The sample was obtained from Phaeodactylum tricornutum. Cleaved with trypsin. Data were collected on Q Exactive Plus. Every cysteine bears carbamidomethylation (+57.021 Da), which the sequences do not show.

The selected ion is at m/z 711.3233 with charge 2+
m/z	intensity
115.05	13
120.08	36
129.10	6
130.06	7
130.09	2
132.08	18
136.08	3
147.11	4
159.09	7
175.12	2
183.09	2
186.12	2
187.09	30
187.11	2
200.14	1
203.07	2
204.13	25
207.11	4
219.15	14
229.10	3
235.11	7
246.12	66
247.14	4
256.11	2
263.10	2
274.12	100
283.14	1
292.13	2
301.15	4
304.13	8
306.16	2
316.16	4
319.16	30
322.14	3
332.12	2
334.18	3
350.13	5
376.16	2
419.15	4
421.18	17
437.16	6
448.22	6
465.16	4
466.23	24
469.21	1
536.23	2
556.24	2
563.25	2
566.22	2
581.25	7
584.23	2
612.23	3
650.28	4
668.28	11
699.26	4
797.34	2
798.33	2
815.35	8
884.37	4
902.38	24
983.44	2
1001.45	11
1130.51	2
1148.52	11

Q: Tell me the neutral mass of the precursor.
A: Take the m/z, subtract 1.00728, multiply what remains by 2, and you get 1420.632 Da.

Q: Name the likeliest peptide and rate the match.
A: SWFVSFSDFN[+0.9840]GK
Match confidence: almost certain

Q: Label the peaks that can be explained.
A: {"immonium F": 120.08, "y1-H2O": 129.10, "y1-NH3": 130.09, "y1": 147.11, "immonium W": 159.09, "y2-H2O": 186.12, "y2-NH3": 187.11, "int. SD": 203.07, "y2": 204.13, "int. SF-CO": 207.11, "int. FV-CO": 219.15, "int. SF": 235.11, "a2": 246.12, "int. FV": 247.14, "b2-H2O": 256.11, "int. DF": 263.10, "b2": 274.12, "y3-H2O": 301.15, "int. SFS-H2O": 304.13, "y3": 319.16, "int. SFS": 322.14, "int. FSD-H2O": 332.12, "int. FSD": 350.13, "b3": 421.18, "int. SFSD": 437.16, "y4-H2O": 448.22, "int. SDFN[+0.9840]": 465.16, "y4": 466.23, "y5-H2O": 563.25, "y5": 581.25, "y6-H2O": 650.28, "y6": 668.28, "y7-H2O": 797.34, "y7-NH3": 798.33, "y7": 815.35, "y8-H2O": 884.37, "y8": 902.38, "y9-H2O": 983.44, "y9": 1001.45, "y10-H2O": 1130.51, "y10": 1148.52}

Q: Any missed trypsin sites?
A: None.

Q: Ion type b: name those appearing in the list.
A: b2 and b3.

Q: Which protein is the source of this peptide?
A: Solute carrier protein 4 family (ptSLC4-1, L8B0B5), residues 333 to 344.

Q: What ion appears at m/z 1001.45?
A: Ion: y9. m/z: 1001.45. Corresponds to the last 9 residues (VSFSDFNGK), charge 1+.